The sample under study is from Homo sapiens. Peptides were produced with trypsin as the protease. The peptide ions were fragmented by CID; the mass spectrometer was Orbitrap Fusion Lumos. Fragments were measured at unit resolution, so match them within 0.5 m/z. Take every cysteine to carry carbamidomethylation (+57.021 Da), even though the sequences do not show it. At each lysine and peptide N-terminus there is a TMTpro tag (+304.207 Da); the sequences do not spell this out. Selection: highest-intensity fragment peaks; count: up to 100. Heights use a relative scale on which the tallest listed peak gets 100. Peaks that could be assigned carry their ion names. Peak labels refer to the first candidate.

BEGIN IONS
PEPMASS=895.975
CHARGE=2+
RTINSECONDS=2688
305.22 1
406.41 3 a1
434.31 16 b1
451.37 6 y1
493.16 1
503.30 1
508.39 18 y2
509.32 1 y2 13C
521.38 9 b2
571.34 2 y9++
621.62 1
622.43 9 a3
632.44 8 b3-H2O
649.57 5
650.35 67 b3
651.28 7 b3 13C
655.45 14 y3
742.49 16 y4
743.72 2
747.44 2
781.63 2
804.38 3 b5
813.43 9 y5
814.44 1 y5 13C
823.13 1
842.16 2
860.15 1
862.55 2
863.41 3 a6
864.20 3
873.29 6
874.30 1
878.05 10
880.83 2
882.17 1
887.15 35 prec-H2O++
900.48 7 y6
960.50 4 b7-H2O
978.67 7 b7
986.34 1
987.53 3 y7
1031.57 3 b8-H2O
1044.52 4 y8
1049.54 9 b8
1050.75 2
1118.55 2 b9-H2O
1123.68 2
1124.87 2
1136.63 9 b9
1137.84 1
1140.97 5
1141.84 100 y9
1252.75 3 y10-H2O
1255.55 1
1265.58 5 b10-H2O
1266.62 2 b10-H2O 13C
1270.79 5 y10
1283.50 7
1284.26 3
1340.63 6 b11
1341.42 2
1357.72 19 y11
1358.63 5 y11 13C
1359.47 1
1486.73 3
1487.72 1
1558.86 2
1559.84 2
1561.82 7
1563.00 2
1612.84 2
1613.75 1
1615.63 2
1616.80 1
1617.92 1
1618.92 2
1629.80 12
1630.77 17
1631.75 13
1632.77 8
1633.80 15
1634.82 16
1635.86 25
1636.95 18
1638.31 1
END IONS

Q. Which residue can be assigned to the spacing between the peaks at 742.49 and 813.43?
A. Observed 70.94, residue mass 71.04, matched to alanine (A).

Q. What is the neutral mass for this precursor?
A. Taking the proton mass 1.00728 off the m/z and then multiplying by 2 gives 1789.935 Da.

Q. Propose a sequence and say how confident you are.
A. ESEPGSSASFGK
Reliability: almost certain